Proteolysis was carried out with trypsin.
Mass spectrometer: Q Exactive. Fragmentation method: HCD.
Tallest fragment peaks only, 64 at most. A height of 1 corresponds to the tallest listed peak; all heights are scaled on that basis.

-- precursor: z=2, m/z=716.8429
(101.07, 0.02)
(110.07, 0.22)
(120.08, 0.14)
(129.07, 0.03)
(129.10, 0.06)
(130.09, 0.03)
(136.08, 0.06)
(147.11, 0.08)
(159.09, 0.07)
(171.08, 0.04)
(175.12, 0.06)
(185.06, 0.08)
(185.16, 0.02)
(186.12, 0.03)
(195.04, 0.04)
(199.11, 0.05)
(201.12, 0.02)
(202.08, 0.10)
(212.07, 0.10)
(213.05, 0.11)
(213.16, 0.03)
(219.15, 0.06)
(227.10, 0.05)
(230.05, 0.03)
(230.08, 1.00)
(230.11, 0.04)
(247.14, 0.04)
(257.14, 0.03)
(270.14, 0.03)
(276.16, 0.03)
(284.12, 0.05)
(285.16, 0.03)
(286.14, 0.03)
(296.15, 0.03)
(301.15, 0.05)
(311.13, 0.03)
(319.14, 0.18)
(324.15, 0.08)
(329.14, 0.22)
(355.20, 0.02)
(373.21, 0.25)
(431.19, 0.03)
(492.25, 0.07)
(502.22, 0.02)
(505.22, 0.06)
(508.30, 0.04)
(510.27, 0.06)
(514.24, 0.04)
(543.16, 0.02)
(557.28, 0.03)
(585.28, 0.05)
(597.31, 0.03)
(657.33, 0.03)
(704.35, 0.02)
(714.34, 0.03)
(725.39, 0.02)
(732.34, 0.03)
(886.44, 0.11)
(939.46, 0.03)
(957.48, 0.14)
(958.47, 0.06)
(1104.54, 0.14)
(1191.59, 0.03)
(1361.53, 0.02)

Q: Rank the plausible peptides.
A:
- DNVFATQFHPEK - firm

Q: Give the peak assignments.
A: imm. Q 101.07, imm. H 110.07, imm. F 120.08, y1-H2O+ 129.10, y1-NH3+ 130.09, y1+ 147.11, internal PE-CO 199.11, a2+ 202.08, b2-H2O+ 212.07, b2-NH3+ 213.05, internal VF-CO 219.15, internal PE 227.10, b2+ 230.08, internal TQ 230.11, internal VF 247.14, y2+ 276.16, a3+ 301.15, b3-H2O+ 311.13, b3+ 329.14, y3-H2O+ 355.20, y3+ 373.21, y4-H2O+ 492.25, y4+ 510.27, internal TQFH 514.24, y5+ 657.33, y7+ 886.44, y8-H2O+ 939.46, y8+ 957.48, y9+ 1104.54

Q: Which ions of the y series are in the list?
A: y1, y2, y3, y4, y5, y7, y8 and y9.

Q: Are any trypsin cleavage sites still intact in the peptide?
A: No, none.